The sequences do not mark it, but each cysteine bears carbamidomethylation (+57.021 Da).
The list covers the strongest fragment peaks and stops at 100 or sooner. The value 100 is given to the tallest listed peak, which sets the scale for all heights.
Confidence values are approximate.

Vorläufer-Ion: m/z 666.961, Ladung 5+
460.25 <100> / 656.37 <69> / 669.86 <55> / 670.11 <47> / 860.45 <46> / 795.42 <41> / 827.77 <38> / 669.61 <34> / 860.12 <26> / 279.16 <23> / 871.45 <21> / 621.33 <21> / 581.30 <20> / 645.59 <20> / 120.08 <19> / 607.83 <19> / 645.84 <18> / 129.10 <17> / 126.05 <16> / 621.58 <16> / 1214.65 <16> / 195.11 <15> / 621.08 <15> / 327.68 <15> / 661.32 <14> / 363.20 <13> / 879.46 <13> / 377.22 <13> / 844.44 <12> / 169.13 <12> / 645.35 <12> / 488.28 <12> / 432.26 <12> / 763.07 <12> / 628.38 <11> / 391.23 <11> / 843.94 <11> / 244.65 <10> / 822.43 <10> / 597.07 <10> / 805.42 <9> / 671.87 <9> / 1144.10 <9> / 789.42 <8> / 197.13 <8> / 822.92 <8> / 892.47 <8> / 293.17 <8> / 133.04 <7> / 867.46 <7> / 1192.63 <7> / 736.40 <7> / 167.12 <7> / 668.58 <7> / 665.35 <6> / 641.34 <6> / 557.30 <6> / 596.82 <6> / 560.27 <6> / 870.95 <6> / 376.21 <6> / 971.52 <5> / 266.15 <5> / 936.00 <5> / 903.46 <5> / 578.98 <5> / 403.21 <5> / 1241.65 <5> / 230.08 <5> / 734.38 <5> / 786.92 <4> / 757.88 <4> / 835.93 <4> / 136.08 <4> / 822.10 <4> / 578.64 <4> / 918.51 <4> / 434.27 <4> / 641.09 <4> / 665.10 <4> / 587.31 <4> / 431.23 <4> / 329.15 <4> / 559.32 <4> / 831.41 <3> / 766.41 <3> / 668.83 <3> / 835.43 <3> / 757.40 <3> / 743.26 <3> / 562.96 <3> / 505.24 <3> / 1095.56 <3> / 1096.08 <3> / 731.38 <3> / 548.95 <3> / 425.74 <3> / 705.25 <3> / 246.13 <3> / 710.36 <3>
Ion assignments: 431.23 [y_4] | 661.32 [y_6] | 789.42 [y_7] | 903.46 [y_8] | 1214.65 [y_11] | 607.83 [y_11++] | 671.87 [y_12++] | 736.40 [y_13++] | 786.92 [y_14++] | 843.94 [y_15++] | 562.96 [y_15+++] | 879.46 [y_16++] | 936.00 [y_17++] | 971.52 [y_18++] | 1144.10 [y_21++] | 763.07 [y_21+++] | 1192.63 [y_22++] | 795.42 [y_22+++] | 827.77 [y_23+++] | 860.12 [y_24+++] | 892.47 [y_25+++] | 197.13 [b_2] | 391.23 [b_4] | 488.28 [b_5] | 656.37 [b_7] | 835.43 [y_15-NH3++] | 870.95 [y_16-NH3++] | 169.13 [a_2] | 628.38 [a_7] | 266.15 [internal PPA] | 363.20 [internal PPPA] | 460.25 [internal PPPPA] | 557.30 [internal PPPPAP] | 587.31 [internal PPPPPT] | 120.08 [imm. F] | 835.93 [y_15-NH3++ isotope] | 844.44 [y_15++ isotope] | 860.45 [y_24+++ isotope]
Peptide call: PVPPPPAPPPPPTFALANTEKPTLNKTEQAGR (0.99)
Molecular formula: C152H240N40O44
Theoretical neutral mass: 3329.7772 Da
Share of listed intensity explained: 50%
From protein: WAS/WASL-interacting protein family member 1 (WIPF1, O43516)
Location: 2-33
Organism: Homo sapiens
Observed mass: 3329.769 Da
Order taken from the database: P1-V2, P6-A7, P12-F14, P22-L24, T27-E28, Q29-R32

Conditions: Sample origin: Homo sapiens. The sample: extract: whole proteome; method: triplex SILAC (light/medium/heavy), basic reversed-phase fractionation, Q Exactive; silac mix: light lenalidomide 1 uM, medium lenalidomide 10 uM, heavy DMSO; fraction: 16. The proteins had been digested by trypsin. Peptide fragmentation: HCD.